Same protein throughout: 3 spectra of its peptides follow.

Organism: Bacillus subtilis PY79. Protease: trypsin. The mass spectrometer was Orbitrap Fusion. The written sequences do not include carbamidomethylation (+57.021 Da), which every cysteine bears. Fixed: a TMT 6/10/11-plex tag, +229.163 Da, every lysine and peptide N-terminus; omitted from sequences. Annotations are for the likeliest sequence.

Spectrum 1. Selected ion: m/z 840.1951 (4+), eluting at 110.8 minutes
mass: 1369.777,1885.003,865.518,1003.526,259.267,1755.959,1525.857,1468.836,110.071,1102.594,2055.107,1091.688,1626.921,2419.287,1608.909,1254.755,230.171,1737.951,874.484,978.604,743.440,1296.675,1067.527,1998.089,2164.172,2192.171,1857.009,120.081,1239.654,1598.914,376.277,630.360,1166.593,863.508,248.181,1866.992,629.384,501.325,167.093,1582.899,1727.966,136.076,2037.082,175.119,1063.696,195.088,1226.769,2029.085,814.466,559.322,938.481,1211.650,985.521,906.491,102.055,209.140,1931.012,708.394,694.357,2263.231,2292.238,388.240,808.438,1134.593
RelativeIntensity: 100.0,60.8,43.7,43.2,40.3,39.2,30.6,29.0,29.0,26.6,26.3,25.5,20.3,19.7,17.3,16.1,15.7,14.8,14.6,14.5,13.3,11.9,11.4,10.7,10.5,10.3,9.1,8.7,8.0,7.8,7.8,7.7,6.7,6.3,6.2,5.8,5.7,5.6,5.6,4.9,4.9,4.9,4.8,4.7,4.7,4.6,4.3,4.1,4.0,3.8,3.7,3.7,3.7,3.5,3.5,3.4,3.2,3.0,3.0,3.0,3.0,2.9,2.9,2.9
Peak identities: 175.119 y1 +R; 694.357 y6; 938.481 y8 +ML; 1067.527 y9 +E; 1166.593 y10 +V; 865.518 b3 +YKD; 978.604 b4 +L; 1091.688 b5 +L; 1254.755 b6 +Y; 1369.777 b7 +D; 1468.836 b8 +V; 1525.857 b9 +G; 1626.921 b10 +T; 1755.959 b11 +E; 1885.003 b12 +E; 1998.089 b13 +I; 2055.107 b14 +G; 2192.171 b15 +H; 559.322 y5-CH4SO; 630.360 y6-CH4SO; 743.440 y7-CH4SO; 874.484 y8-CH4SO; 1003.526 y9-CH4SO; 1102.594 y10-CH4SO; 1239.654 y11-CH4SO; 1296.675 y12-CH4SO; 1608.909 b10-H2O; 1737.951 b11-H2O; 1866.992 b12-H2O; 2037.082 b14-H2O; 1063.696 a5; 1598.914 a10; 1727.966 a11; 1857.009 a12; 2164.172 a15; 167.093 internal GH-CO; 195.088 internal GH; 102.055 Imm-E; 110.071 Imm-H; 136.076 Imm-Y; 230.171 intact tag
Best hit: YKDLLYDVGTEEIGHVEMLATM(ox)ISR
Est. probability: 0.95

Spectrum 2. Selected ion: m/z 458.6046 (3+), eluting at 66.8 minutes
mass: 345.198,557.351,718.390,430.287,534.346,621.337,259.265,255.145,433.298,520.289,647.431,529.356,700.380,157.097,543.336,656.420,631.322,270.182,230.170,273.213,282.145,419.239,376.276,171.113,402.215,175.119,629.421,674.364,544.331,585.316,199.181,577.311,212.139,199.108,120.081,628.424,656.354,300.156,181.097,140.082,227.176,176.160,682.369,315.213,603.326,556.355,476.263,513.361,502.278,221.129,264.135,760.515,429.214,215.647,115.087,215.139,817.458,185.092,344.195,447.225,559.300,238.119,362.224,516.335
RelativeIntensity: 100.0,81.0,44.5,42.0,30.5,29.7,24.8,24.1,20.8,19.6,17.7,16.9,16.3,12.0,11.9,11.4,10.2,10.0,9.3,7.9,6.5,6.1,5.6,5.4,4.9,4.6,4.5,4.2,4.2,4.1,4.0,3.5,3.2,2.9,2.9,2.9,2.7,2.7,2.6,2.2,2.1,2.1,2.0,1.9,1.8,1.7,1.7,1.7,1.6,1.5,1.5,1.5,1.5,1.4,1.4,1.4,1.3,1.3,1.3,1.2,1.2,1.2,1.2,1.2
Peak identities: 175.119 y1 +R; 419.239 y3 +FP; 520.289 y4 +T; 621.337 y5 +T; 718.390 y6 +P; 817.458 y7 +V; 345.198 b1 +D; 557.351 b3 +IV; 656.420 b4 +V; 255.145 y2-NH3; 402.215 y3-NH3; 502.278 y4-H2O; 603.326 y5-H2O; 700.380 y6-H2O; 430.287 a2; 529.356 a3; 628.424 a4; 171.113 internal PT-CO; 181.097 internal PT-H2O; 199.108 internal PT; 282.145 internal PTT-H2O; 300.156 internal PTT; 447.225 internal PTTF; 120.081 Imm-F; 230.170 intact tag
Best hit: DIVVPTTFPR
Est. probability: 0.99

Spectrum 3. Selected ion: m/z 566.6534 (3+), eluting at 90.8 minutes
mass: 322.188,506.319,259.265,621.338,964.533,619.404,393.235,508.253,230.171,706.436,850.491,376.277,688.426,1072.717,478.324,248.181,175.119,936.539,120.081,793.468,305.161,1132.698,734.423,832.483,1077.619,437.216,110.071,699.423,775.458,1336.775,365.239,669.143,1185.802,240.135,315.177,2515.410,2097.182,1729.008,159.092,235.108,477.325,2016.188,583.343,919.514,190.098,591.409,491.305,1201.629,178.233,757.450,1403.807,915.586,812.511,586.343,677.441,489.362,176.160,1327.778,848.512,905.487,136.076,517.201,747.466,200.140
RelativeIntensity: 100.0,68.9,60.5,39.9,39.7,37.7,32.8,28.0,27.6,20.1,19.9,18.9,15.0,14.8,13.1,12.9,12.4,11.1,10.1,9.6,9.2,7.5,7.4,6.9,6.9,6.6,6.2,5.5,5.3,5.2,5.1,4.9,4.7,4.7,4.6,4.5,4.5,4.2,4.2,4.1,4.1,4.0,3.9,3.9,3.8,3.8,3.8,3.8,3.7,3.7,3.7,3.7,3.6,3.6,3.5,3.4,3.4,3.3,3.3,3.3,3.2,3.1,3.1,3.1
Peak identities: 175.119 y1 +R; 322.188 y2 +F; 437.216 y3 +D; 508.253 y4 +A; 621.338 y5 +L; 734.423 y6 +L; 905.487 y8 +GN; 393.235 b1 +Y; 506.319 b2 +I; 619.404 b3 +I; 706.436 b4 +S; 793.468 b5 +S; 850.491 b6 +G; 964.533 b7 +N; 1077.619 b8 +L; 305.161 y2-NH3; 688.426 b4-H2O; 775.458 b5-H2O; 832.483 b6-H2O; 365.239 a1; 478.324 a2; 591.409 a3; 936.539 a7; 120.081 Imm-F; 136.076 Imm-Y; 230.171 intact tag
Best hit: YIISSGNLLADFR
Est. probability: 0.99

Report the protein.
Uncharacterized protein YjqC (yjqC, O34423).

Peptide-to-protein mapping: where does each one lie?
YKDLLYDVGTEEIGHVEMLATMISR (55-79), YIISSGNLLADFR (132-144), DIVVPTTFPR (200-209).

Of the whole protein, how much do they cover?
48 of the 278 residues, or 17%.